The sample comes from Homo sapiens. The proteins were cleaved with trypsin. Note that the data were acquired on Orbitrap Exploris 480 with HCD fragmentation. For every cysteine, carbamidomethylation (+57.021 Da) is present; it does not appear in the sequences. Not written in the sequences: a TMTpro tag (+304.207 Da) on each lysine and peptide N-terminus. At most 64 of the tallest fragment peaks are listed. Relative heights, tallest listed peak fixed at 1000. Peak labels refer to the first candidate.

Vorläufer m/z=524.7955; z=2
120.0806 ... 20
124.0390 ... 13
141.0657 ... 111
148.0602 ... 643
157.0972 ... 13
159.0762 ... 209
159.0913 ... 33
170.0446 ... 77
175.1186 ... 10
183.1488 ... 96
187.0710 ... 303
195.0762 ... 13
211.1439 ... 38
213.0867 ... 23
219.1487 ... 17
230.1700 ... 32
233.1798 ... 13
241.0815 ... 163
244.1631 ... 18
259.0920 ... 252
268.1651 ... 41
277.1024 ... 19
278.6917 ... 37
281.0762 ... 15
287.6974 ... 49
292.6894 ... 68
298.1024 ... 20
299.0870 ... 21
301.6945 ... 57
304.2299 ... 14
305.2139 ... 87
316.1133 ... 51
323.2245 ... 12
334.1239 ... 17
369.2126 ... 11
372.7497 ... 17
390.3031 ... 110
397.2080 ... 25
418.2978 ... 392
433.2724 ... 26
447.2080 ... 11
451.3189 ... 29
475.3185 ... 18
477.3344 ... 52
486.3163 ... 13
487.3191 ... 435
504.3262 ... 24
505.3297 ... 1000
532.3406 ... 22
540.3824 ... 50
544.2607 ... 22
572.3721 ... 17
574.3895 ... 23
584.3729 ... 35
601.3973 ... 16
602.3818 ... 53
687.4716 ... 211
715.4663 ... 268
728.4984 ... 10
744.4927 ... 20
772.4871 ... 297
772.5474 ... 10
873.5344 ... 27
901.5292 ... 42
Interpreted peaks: 148.0602 (y1), 159.0762 (GE-CO internal), 183.1488 (PL-CO internal), 187.0710 (GE internal), 211.1439 (PL internal), 259.0920 (y2-H2O), 268.1651 (PLG internal), 277.1024 (y2), 305.2139 (whole tag), 316.1133 (y3-H2O), 334.1239 (y3), 390.3031 (a1), 397.2080 (PLGE internal), 418.2978 (b1), 447.2080 (y4), 477.3344 (a2), 487.3191 (b2-H2O), 505.3297 (b2), 544.2607 (y5), 574.3895 (a3), 584.3729 (b3-H2O), 602.3818 (b3), 687.4716 (a4), 715.4663 (b4), 744.4927 (a5), 772.4871 (b5), 873.5344 (a6), 901.5292 (b6)
Peptide: LSPLGEE 0.99
Chemical formula: C40[13C]7H78N8[15N]2O16; Theoretical neutral mass: 1047.5773 Da; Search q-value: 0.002; From protein: Apolipoprotein A-I (APOA1, P02647); Measured neutral mass: 1047.576 Da; Termini: one end was not made by the enzyme; Order not fixed by the main ion series: none